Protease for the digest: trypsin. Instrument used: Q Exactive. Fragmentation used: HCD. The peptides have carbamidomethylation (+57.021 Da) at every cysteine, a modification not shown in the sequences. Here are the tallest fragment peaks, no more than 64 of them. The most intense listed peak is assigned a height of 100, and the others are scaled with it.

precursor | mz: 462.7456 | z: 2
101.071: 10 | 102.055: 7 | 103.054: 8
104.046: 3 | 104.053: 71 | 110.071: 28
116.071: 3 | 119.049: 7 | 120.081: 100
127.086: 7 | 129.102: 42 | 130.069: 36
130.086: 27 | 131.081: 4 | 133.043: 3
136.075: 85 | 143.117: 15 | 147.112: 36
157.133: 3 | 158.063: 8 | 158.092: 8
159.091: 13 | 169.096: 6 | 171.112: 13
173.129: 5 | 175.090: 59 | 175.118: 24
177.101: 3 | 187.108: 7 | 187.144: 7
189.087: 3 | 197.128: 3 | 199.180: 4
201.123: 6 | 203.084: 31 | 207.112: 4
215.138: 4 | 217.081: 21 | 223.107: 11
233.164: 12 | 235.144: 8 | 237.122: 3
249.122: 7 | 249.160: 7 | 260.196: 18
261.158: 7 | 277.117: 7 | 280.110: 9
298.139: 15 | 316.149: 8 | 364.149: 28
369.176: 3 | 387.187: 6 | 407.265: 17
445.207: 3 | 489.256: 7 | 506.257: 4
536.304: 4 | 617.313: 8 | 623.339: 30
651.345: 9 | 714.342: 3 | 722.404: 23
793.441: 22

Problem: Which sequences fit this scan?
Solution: AMVSEFLK, 0.98

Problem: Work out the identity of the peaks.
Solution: 102.06 (imm. E), 104.05 (imm. M), 120.08 (imm. F), 129.10 (y1-H2O), 130.09 (y1-NH3), 147.11 (y1), 169.10 (internal VS-H2O), 175.09 (a2), 187.11 (internal VS), 189.09 (internal SE-CO), 203.08 (b2), 217.08 (internal SE), 233.16 (internal FL-CO), 249.12 (internal EF-CO), 260.20 (y2), 261.16 (internal FL), 277.12 (internal EF), 298.14 (internal VSE-H2O), 316.15 (internal VSE), 364.15 (internal SEF), 407.27 (y3), 536.30 (y4), 623.34 (y5), 722.40 (y6)

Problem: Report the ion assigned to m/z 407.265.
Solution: m/z 407.265 represents y3, namely the last 3 residues (FLK), charge 1+.

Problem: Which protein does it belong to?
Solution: Annexin A1 (ANXA1, P04083, Homo sapiens), residues 2 to 9.

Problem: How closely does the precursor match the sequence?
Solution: Referenced to the computed m/z of 462.7466, the error is -2.2 ppm.

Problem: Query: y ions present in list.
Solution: y1, y2, y3, y4, y5 and y6.